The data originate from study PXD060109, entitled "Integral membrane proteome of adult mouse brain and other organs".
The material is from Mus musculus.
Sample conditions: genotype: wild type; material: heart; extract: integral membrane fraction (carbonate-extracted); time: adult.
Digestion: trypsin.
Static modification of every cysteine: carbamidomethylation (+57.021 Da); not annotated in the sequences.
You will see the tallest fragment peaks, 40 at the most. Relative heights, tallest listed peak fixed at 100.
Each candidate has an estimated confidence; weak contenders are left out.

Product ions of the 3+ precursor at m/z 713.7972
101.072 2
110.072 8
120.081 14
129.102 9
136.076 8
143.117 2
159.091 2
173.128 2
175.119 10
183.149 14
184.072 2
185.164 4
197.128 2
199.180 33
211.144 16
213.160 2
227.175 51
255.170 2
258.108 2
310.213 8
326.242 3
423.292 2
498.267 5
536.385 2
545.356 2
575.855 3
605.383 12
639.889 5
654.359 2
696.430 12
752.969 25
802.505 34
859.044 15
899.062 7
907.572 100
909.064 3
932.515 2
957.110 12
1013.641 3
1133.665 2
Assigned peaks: 175.119 y(1); 545.356 y(4); 1013.641 y(8); 575.855 y(9)^2; 639.889 y(10)^2; 696.430 y(11)^2; 752.969 y(12)^2; 802.505 y(13)^2; 859.044 y(14)^2; 907.572 y(15)^2; 605.383 y(15)^3; 957.110 y(16)^2; 227.175 b(2); 326.242 b(3); 423.292 b(4); 536.385 b(5); 1133.665 y(9)-17; 899.062 y(15)-17^2; 199.180 a(2); 183.149 internal PL-28; 185.164 internal LV-28; 197.128 internal VP; 211.144 internal PL; 213.160 internal LV; 310.213 internal LVP; 101.072 imm(Q); 110.072 imm(H)
Putative peptide: LLVPLVLLQHLLLELTRR (prob. 99%)
PTMs: none
Calculated monoisotopic mass: 2138.3667 Da
Intensity explained: 87%
Bonds covered: 11 of 17
Protein: Bcl-2-like protein 13 (Bcl2l13, P59017)
Position in protein: 150-167
Protein's organism: Mus musculus
Neutral mass: 2138.370 Da